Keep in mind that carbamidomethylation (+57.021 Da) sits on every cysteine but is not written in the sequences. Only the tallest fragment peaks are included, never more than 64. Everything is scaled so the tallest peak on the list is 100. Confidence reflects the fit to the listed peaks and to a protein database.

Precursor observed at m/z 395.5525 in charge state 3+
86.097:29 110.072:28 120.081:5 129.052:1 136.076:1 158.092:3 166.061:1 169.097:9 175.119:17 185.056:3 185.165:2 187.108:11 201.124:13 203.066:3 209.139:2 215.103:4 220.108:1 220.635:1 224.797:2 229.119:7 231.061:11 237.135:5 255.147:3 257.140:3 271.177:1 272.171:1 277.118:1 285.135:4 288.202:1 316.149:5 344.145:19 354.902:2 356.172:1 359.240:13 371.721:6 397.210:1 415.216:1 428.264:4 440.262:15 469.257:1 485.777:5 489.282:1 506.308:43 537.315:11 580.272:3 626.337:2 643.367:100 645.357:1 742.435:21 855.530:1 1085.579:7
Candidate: VDDLVHFAIR
Conf.: 0.99
Modified residues: none; Formula: C54H85N15O15; Calculated monoisotopic mass: 1183.6350 Da; Error: +0.6 ppm; Bonds covered: 9 of 9; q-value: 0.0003; Precursor neutral mass: 1183.636 Da; Residues whose order the peaks leave open: none
Matched peaks:
86.097 29 imm L/I
110.072 28 imm H
120.081 5 imm F
129.052 1 ?
136.076 1 ?
158.092 3 y1-NH3
166.061 1 ?
169.097 9 ?
175.119 17 y1
185.056 3 ?
185.165 2 ?
187.108 11 a2
201.124 13 internal-DL-CO
203.066 3 internal-DD-CO
209.139 2 internal-VH-CO
215.103 4 b2
220.108 1 ?
220.635 1 ?
224.797 2 ?
229.119 7 internal-DL
231.061 11 internal-DD
237.135 5 internal-VH
255.147 3 ?
257.140 3 internal-HF-CO
271.177 1 y2-NH3
272.171 1 ?
277.118 1 ?
285.135 4 internal-HF
288.202 1 y2
316.149 5 ?
344.145 19 internal-DDL
354.902 2 ?
356.172 1 internal-HFA
359.240 13 y3
371.721 6 y6 2+
397.210 1 ?
415.216 1 ?
428.264 4 y7 2+
440.262 15 ?
469.257 1 internal-HFAI
485.777 5 y8 2+
489.282 1 y4-NH3
506.308 43 y4
537.315 11 ?
580.272 3 ?
626.337 2 y5-NH3
643.367 100 y5
645.357 1 ?
742.435 21 y6
855.530 1 ?
1085.579 7 y9

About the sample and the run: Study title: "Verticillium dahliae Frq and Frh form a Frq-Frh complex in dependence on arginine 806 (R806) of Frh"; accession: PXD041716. Sample organism: Verticillium dahliae JR2. The sample: strain: JR2; material: mycelium; medium: simulated xylem medium; time: 2 days; extract: GFP pull-down eluate. Digestion: trypsin. MS/MS acquired on Q Exactive HF. Multiply charged fragments may be listed at their singly charged m/z, since the data were charge-deconvoluted.